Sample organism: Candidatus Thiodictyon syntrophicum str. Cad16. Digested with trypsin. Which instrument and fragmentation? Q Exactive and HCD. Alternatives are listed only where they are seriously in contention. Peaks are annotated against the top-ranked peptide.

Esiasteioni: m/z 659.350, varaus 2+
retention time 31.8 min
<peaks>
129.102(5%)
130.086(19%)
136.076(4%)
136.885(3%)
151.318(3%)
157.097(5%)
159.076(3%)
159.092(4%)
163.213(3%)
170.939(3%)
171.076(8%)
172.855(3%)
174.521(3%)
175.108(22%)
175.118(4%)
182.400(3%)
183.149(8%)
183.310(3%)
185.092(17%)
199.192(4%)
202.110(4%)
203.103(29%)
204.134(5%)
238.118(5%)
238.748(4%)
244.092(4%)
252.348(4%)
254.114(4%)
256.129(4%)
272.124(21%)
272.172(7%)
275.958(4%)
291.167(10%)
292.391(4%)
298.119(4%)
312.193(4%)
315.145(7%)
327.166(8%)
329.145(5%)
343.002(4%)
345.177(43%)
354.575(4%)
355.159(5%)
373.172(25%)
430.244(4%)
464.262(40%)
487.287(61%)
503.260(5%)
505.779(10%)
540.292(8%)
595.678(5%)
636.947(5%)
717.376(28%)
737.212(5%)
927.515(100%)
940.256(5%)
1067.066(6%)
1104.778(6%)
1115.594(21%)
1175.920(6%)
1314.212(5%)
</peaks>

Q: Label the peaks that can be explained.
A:
ion	m/z
y2	204.134
y3	291.167
y5	487.287
y7	717.376
y9	927.515
y9^2	464.262
y11	1115.594
b2	203.103
y1-18	129.102
y1-17	130.086
y10-18^2	505.779
b2-18	185.092
b3-18	272.124
b4-18	373.172
a2	175.108
internal TPL	312.193

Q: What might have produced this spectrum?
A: TTSTPLTEPVSGK
Probability correct: 0.99

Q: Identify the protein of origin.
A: Alpha/beta hydrolase (THSYN_18360, A0A2K8UAZ0), residues 2 to 14.